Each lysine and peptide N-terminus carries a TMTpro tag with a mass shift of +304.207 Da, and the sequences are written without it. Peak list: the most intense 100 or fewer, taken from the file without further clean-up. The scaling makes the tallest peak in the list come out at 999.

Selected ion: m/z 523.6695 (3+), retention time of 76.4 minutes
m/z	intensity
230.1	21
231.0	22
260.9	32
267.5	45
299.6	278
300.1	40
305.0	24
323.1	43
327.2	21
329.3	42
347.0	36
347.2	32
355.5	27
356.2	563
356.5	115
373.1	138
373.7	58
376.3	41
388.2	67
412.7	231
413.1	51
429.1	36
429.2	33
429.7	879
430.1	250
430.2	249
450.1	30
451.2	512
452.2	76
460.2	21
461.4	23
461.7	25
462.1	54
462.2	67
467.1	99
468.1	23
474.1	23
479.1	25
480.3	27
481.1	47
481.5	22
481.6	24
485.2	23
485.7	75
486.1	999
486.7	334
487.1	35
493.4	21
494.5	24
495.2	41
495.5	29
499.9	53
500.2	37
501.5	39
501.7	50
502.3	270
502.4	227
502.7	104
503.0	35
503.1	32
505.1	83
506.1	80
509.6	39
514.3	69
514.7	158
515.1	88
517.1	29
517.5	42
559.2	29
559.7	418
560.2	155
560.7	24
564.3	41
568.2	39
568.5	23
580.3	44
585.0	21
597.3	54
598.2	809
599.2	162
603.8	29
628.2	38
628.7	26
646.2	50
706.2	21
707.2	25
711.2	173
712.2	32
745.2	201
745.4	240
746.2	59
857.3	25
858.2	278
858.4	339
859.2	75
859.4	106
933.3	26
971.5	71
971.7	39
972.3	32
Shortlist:
1. IVEVLLM[Oxidation]K (prob. 85%)
2. HRLLFFK (prob. 10%)
More than one sequence is compatible with the scan.
Mods: oxidation on M7
Monoisotopic mass: 1567.9868 Da
Error: -0.1 ppm
Intensity explained: 54%
Precursor neutral mass: 1567.987 Da
Order not shown by the fragments: I1-V2
What each peak is (top candidate):
299.6,y2^2
356.2,y3^2
373.1,b4^2
412.7,y4^2
429.7,b5^2
451.2,y1
452.2,y1 M+1
486.1,b6^2
517.1,b2
559.7,b7^2
598.2,y2
599.2,y2 M+1
646.2,b3
711.2,y3
712.2,y3 M+1
745.4,b4
858.4,b5
971.5,b6

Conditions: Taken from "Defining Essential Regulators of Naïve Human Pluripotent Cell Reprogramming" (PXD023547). The sample derives from Homo sapiens. Conditions of this sample: material: pluripotent stem cell chromatin; extract: anti-PCGF3+5 chromatin immunoprecipitation (RIME). Peptides were generated by digestion with trypsin. Fragmentation was carried out by CID, with Orbitrap Fusion Lumos as the instrument. The fragment scans are low resolution (about ±0.5 m/z).